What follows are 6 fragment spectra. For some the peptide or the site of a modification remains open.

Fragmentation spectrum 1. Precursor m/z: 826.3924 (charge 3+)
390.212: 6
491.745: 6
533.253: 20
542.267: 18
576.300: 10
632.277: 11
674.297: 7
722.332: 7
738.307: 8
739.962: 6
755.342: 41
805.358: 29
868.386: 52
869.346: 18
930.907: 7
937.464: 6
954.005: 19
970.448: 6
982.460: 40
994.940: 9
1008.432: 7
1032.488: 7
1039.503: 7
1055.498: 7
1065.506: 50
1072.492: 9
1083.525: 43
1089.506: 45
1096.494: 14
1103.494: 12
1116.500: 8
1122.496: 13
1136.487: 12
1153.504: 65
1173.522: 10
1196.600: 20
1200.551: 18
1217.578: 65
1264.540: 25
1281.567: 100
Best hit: FLGHNGEINTIQGNLNW[+31.9898]M[+15.9949]QSR
Estimated confidence: uncertain
Could also be: none
Precursor neutral mass: 2476.155 Da
Marked peaks:
390.212: 6 <y3>
491.745: 6 <b9++>
533.253: 20 <b10-H2O++>
542.267: 18 <b10++>
576.300: 10 <?>
632.277: 11 <y10-H2O++>
674.297: 7 <?>
722.332: 7 <?>
738.307: 8 <b7-NH3>
739.962: 6 <?>
755.342: 41 <b7>
805.358: 29 <y13++>
868.386: 52 <?>
869.346: 18 <y6>
930.907: 7 <?>
937.464: 6 <?>
954.005: 19 <?>
970.448: 6 <?>
982.460: 40 <b9>
994.940: 9 <?>
1008.432: 7 <?>
1032.488: 7 <y8-CH4SO>
1039.503: 7 <?>
1055.498: 7 <?>
1065.506: 50 <b10-H2O>
1072.492: 9 <?>
1083.525: 43 <b10>
1089.506: 45 <y9-CH4SO>
1096.494: 14 <y8>
1103.494: 12 <?>
1116.500: 8 <?>
1122.496: 13 <?>
1136.487: 12 <y9-NH3>
1153.504: 65 <y9>
1173.522: 10 <?>
1196.600: 20 <b11>
1200.551: 18 <?>
1217.578: 65 <?>
1264.540: 25 <y10-NH3>
1281.567: 100 <y10>

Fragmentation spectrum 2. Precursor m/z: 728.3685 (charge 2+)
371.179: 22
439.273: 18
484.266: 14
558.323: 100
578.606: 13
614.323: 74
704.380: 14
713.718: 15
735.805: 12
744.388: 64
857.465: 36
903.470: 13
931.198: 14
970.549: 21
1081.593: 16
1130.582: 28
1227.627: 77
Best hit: NNPC[+57.0215]LIGEPGVGKT
Estimated confidence: probable
Could also be: none
Bond coverage: 6 of 13 | Precursor neutral mass: 1454.722 Da | Stretches of unproven order: G7-E8, P9-T14
Marked peaks:
371.179: 22 <?>
439.273: 18 <?>
484.266: 14 <?>
558.323: 100 <y6>
578.606: 13 <?>
614.323: 74 <y12++>
704.380: 14 <?>
713.718: 15 <?>
735.805: 12 <?>
744.388: 64 <y8>
857.465: 36 <y9>
903.470: 13 <?>
931.198: 14 <?>
970.549: 21 <y10>
1081.593: 16 <?>
1130.582: 28 <y11>
1227.627: 77 <y12>

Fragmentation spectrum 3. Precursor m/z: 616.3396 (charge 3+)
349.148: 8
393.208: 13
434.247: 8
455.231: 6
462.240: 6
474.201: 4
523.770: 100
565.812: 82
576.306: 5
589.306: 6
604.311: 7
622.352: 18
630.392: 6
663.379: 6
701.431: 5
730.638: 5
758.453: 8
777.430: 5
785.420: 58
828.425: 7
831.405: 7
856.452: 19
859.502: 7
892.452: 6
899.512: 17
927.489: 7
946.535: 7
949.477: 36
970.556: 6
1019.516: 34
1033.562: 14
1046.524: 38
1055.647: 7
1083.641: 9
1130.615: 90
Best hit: AASFNIIPSSTGAAK[+57.0215]AVGK
Estimated confidence: outside chance
Could also be: none
Precursor neutral mass: 1845.997 Da
Marked peaks:
349.148: 8 <int(SFN)>
393.208: 13 <?>
434.247: 8 <?>
455.231: 6 <?>
462.240: 6 <?>
474.201: 4 <b5-NH3>
523.770: 100 <?>
565.812: 82 <y12++>
576.306: 5 <?>
589.306: 6 <?>
604.311: 7 <b6>
622.352: 18 <y13++>
630.392: 6 <y6>
663.379: 6 <?>
701.431: 5 <y7>
730.638: 5 <?>
758.453: 8 <y8>
777.430: 5 <?>
785.420: 58 <?>
828.425: 7 <?>
831.405: 7 <?>
856.452: 19 <?>
859.502: 7 <y9>
892.452: 6 <?>
899.512: 17 <?>
927.489: 7 <?>
946.535: 7 <y10>
949.477: 36 <?>
970.556: 6 <?>
1019.516: 34 <?>
1033.562: 14 <y11>
1046.524: 38 <?>
1055.647: 7 <?>
1083.641: 9 <?>
1130.615: 90 <y12>

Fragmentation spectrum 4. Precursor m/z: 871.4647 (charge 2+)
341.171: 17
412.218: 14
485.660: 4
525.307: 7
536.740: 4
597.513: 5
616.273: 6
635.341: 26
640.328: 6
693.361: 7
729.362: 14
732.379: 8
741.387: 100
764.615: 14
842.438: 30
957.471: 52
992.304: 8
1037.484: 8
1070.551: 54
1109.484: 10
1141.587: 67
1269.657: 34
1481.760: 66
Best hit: FLPDKAIDLID[-18.0106]EAGSR
Estimated confidence: uncertain
Could also be: FLPDKAIDLIDE[-18.0106]AGSR - outside chance; FLPDKAIDLIDEAGS[-18.0106]R - outside chance
Precursor neutral mass: 1740.915 Da
Marked peaks for the first candidate:
341.171: 17 <?>
412.218: 14 <int(PDKA)>
485.660: 4 <?>
525.307: 7 <int(PDKAI)>
536.740: 4 <?>
597.513: 5 <?>
616.273: 6 <y6>
635.341: 26 <y12++>
640.328: 6 <int(PDKAID)>
693.361: 7 <?>
729.362: 14 <y7>
732.379: 8 <b14-NH3++>
741.387: 100 <y14++>
764.615: 14 <?>
842.438: 30 <y8>
957.471: 52 <y9>
992.304: 8 <?>
1037.484: 8 <?>
1070.551: 54 <y10>
1109.484: 10 <?>
1141.587: 67 <y11>
1269.657: 34 <y12>
1481.760: 66 <y14>

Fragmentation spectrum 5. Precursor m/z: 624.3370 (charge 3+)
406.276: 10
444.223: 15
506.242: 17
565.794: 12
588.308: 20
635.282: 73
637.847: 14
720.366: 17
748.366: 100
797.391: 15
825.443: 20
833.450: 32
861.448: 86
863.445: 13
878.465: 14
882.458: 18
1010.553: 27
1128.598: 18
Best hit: ARYDEIIK[+57.0215]EVSSYLK
Estimated confidence: uncertain
Could also be: ARYDEIIKE[+57.0215]VSSYLK - outside chance
Precursor neutral mass: 1869.989 Da
Marked peaks for the first candidate:
406.276: 10 <?>
444.223: 15 <?>
506.242: 17 <b4>
565.794: 12 <?>
588.308: 20 <b9++>
635.282: 73 <b5>
637.847: 14 <b10++>
720.366: 17 <a6>
748.366: 100 <b6>
797.391: 15 <b13-H2O++>
825.443: 20 <y7>
833.450: 32 <?>
861.448: 86 <b7>
863.445: 13 <?>
878.465: 14 <?>
882.458: 18 <?>
1010.553: 27 <y8>
1128.598: 18 <?>

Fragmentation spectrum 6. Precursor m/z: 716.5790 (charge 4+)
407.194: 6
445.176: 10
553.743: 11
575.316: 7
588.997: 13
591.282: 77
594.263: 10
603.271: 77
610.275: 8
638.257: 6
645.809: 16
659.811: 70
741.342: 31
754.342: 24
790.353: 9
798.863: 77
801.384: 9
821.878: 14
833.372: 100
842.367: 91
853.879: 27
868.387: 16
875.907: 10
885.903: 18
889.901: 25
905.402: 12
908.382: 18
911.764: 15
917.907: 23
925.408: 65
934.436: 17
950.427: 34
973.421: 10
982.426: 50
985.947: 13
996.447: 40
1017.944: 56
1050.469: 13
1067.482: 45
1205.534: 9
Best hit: VGGTNHSHATQDLYDSIAAGNYPEW[+31.9898]K
Estimated confidence: uncertain
Could also be: none
Precursor neutral mass: 2862.287 Da
Marked peaks:
407.194: 6 <?>
445.176: 10 <int(PEW[+31.9898])>
553.743: 11 <?>
575.316: 7 <?>
588.997: 13 <?>
591.282: 77 <y4>
594.263: 10 <b12-H2O++>
603.271: 77 <b12++>
610.275: 8 <?>
638.257: 6 <?>
645.809: 16 <?>
659.811: 70 <b13++>
741.342: 31 <b14++>
754.342: 24 <y5>
790.353: 9 <?>
798.863: 77 <b15++>
801.384: 9 <?>
821.878: 14 <?>
833.372: 100 <b16-H2O++>
842.367: 91 <b16++>
853.879: 27 <?>
868.387: 16 <y6>
875.907: 10 <?>
885.903: 18 <?>
889.901: 25 <?>
905.402: 12 <?>
908.382: 18 <y7-NH3>
911.764: 15 <?>
917.907: 23 <?>
925.408: 65 <y7>
934.436: 17 <b18++>
950.427: 34 <?>
973.421: 10 <?>
982.426: 50 <?>
985.947: 13 <?>
996.447: 40 <y8>
1017.944: 56 <?>
1050.469: 13 <?>
1067.482: 45 <y9>
1205.534: 9 <b12>

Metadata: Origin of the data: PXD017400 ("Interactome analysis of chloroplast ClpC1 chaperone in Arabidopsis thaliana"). Derived from Arabidopsis thaliana. Digested with trypsin. The measurements were made on Q Exactive.